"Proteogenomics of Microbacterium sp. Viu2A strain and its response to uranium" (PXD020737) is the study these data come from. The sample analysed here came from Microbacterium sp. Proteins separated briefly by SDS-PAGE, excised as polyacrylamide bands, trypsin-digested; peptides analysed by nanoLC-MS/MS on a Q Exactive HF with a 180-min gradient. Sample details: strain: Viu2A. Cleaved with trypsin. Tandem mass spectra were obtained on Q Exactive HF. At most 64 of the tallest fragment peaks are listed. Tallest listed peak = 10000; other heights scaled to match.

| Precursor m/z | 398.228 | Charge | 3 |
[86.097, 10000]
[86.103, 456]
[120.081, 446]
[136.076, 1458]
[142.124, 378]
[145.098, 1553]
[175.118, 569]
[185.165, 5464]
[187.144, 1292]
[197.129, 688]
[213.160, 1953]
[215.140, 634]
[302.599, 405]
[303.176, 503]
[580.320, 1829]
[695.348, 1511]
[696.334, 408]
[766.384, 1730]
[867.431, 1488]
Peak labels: 580.320 y5; 695.348 y6 +D; 766.384 y7 +A; 867.431 y8 +T; 213.160 b2 +LV; 185.165 a2; 187.144 internal IT-CO; 197.129 internal IT-H2O; 215.140 internal IT; 86.097 immonium L/I; 136.076 immonium Y
Best match: LVITADGGYRK - confident
Calculated monoisotopic mass: 1191.6612 Da
Matched intensity: 86%
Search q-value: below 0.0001
Precursor neutral mass: 1191.662 Da
Order not fixed by the main ion series: L1-V2, G7-K11